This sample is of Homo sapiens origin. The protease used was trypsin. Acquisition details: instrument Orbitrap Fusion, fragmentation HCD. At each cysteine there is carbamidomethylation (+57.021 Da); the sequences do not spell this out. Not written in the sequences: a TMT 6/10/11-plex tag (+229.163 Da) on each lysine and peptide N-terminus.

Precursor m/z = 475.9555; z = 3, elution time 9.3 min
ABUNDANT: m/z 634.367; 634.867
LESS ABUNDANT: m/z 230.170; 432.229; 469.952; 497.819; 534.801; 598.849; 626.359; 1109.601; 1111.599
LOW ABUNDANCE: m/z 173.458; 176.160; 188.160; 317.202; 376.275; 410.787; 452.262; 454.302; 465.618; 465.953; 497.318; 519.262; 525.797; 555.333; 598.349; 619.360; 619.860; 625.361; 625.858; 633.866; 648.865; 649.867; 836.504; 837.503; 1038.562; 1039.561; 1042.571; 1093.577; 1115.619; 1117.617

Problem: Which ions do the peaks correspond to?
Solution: [(376.275, "y1+"), (410.787, "y3++"), (454.302, "y4++"), (497.819, "y5++"), (555.333, "y6++"), (317.202, "b1+"), (432.229, "b2+"), (519.262, "b3+"), (525.797, "b6++"), (469.952, "parent-H2O+++"), (230.170, "cleaved tag")]

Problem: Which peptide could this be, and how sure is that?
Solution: SDSSSKK - secure